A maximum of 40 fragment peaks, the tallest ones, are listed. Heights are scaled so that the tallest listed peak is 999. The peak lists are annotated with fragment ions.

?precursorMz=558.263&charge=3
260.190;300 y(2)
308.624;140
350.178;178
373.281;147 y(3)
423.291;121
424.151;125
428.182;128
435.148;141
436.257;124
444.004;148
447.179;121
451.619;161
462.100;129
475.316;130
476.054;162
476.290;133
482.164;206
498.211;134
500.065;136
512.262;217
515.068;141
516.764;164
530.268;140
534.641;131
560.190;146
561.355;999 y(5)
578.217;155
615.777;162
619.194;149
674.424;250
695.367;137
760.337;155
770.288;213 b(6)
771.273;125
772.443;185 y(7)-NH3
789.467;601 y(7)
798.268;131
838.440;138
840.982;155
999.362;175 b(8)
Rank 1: FANC[Carbamidomethyl]NYNDISTLLK, 0.90
Formula: C73H113N19O24S | Bonds covered: 6 of 13 | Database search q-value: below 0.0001 | Neutral mass: 1671.767 Da

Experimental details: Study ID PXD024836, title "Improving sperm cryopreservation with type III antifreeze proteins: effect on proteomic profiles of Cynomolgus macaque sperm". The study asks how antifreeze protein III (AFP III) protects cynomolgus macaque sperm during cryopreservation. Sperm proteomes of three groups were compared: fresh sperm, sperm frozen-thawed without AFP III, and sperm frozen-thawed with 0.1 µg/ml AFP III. Sample details: organism: Macaca fascicularis; material: sperm. The enzyme used for digestion was trypsin. Note that the instrument was timsTOF Pro.